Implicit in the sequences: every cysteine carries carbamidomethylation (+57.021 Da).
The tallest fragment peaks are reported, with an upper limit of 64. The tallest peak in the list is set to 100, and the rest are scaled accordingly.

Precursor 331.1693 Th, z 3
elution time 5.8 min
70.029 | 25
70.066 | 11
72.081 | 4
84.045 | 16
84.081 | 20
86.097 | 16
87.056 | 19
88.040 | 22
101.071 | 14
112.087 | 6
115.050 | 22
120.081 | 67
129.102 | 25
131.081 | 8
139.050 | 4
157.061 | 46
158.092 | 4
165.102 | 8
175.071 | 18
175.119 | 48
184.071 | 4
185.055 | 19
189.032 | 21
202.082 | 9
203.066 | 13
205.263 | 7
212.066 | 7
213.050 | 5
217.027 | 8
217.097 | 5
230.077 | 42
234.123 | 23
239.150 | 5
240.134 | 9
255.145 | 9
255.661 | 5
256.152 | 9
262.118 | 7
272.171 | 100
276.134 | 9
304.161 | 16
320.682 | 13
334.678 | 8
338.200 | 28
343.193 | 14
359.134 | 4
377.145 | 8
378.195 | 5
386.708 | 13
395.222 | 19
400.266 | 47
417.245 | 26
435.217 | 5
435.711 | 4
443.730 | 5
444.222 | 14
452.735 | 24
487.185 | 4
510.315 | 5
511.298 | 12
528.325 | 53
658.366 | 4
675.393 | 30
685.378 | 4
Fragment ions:
175.119	y1+
272.171	y2+
400.266	y3+
528.325	y4+
675.393	y5+
338.200	y5++
395.222	y6++
452.735	y7++
203.066	b2+
158.092	y1-NH3+
255.145	y2-NH3+
510.315	y4-H2O+
511.298	y4-NH3+
256.152	y4-NH3++
658.366	y5-NH3+
386.708	y6-NH3++
444.222	y7-NH3++
185.055	b2-H2O+
175.071	a2+
202.082	internal N[+0.9840]N-CO
230.077	internal N[+0.9840]N
234.123	internal NF-CO
262.118	internal NF
276.134	internal FQ
377.145	internal N[+0.9840]NF
70.066	imm. P
84.045	imm. Q-NH3
84.081	imm. K-NH3
87.056	imm. N
101.071	imm. Q
112.087	imm. R-NH3
120.081	imm. F
Peptide candidates: {"SN[+0.9840]NFQKPR": "90%", "SNN[+0.9840]FQKPR": "5%"}
Calculated monoisotopic mass: 990.4883 Da
Precursor error: -2.2 ppm
Bond coverage: 7 of 7
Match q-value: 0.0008
Order taken from the database: none

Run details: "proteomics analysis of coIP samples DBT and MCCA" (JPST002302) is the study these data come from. The sample was prepared from Mus musculus. Sample conditions: treatment: IgG control pull-down. Digestion was done with trypsin. Which instrument and fragmentation? Q Exactive and HCD.